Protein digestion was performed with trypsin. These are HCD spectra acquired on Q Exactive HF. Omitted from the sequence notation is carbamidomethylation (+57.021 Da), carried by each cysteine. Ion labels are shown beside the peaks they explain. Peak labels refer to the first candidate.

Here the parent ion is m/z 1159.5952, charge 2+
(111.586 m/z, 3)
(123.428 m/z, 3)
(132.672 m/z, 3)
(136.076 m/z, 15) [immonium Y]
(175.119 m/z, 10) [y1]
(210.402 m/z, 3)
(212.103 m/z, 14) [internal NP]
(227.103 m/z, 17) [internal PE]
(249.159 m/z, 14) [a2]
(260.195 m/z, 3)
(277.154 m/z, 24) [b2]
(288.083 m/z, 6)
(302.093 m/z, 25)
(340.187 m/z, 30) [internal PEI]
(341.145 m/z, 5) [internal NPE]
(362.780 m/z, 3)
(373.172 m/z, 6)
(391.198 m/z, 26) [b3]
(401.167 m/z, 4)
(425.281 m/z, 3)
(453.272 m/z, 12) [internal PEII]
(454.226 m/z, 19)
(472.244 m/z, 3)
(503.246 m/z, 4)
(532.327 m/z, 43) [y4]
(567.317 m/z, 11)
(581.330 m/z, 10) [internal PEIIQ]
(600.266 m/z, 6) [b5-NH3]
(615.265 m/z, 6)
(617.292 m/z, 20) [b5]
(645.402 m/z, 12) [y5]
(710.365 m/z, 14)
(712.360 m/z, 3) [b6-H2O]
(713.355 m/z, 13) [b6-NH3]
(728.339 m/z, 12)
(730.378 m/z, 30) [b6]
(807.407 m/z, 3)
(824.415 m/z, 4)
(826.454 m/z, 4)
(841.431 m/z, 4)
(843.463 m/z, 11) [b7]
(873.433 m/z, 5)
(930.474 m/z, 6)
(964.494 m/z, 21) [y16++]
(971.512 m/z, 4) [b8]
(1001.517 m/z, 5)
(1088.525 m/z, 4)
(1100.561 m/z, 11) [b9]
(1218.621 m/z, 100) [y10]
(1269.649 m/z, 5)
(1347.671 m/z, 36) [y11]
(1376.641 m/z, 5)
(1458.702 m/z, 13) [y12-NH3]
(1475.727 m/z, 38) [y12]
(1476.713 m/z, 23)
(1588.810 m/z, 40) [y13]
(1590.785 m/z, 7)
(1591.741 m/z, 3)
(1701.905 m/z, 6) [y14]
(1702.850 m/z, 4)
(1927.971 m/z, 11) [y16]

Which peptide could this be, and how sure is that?
YLNPEIIQEPMSEELPFIR (prob. 99%)

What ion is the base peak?
Assignment for m/z 1218.621: y10, i.e. the last 10 residues (PMSEELPFIR), charge 1+.

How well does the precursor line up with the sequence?
The theoretical value, m/z 1159.5905, yields a relative error of +4.1 ppm.